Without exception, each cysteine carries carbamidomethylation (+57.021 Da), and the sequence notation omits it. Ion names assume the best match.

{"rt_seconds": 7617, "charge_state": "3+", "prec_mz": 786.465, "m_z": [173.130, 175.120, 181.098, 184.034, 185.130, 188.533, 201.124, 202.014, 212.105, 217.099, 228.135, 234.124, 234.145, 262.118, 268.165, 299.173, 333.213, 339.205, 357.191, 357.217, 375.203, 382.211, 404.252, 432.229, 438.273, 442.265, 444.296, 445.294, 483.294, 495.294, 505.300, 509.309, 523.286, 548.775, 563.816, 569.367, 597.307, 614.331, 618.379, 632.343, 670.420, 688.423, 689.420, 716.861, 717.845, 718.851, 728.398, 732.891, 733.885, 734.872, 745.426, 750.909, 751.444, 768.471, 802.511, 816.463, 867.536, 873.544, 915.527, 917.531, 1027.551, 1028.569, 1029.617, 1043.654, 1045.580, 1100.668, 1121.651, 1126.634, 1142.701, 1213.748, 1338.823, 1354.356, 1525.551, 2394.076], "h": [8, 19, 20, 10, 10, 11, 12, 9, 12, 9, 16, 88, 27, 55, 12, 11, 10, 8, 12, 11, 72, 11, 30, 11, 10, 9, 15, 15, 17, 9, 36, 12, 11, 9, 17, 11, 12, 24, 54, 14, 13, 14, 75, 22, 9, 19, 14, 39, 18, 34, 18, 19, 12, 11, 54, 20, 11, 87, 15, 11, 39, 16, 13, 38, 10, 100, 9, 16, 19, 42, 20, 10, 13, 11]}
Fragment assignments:
234.145	y2
333.213	y3
404.252	y4
505.300	y5
618.379	y6
689.420	y7
802.511	y8
873.544	y9
1043.654	y11
1100.668	y12
1213.748	y13
262.118	b2
375.203	b3
432.229	b4
632.343	b6
745.426	b7
816.463	b8
1045.580	b11
357.191	b3-H2O
614.331	b6-H2O
728.398	b7-NH3
1027.551	b11-H2O
1126.634	b12-H2O
234.124	a2
173.130	internal-SL-CO
185.130	internal-IA
201.124	internal-SL
228.135	internal-LGG
299.173	internal-GGIA
357.217	internal-AITA
Best candidate: NFLGSLIAGATVLGGIALAITAVSK (0.99)
Calculated monoisotopic mass: 2356.3730 Da
Explained intensity: 62%
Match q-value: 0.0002
Species: Chlamydomonas reinhardtii
Neutral mass: 2356.373 Da

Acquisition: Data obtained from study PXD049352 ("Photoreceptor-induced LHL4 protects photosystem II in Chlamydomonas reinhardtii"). Species sampled: Chlamydomonas reinhardtii. Peptides were produced with trypsin as the protease. Measured on Orbitrap Exploris 480.